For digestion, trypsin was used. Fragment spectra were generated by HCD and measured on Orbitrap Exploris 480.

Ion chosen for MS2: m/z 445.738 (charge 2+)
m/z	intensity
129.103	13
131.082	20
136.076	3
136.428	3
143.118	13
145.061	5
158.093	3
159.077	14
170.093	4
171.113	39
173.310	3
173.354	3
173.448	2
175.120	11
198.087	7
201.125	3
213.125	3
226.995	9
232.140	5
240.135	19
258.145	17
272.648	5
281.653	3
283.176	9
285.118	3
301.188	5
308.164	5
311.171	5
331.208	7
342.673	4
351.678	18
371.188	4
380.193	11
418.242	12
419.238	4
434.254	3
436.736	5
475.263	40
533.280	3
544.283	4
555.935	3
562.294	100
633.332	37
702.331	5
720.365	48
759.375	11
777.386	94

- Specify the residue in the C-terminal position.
  Arginine, R.

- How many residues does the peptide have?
  Residues: 10.

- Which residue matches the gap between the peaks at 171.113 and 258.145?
  The gap equals 87.032 and corresponds to serine (S), which has a residue mass of 87.032.

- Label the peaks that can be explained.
  - y1 +R, 175.120
- y2 +G, 232.140
- y4 +VS, 418.242
- y5 +G, 475.263
- y7 +TG, 633.332
- y8 +S, 720.365
- y9 +G, 777.386
- b2 +LG, 171.113
- b3 +S, 258.145
- y1-NH3, 158.093
- y7-H2O++, 308.164
- y8-H2O++, 351.678
- y9-H2O, 759.375
- y9-H2O++, 380.193
- b3-H2O, 240.135
- a2, 143.118
- p-H2O++, 436.736
- int TG-CO, 131.082
- int GS, 145.061
- int TG, 159.077

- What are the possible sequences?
  LGSTGGVSGR [0.98]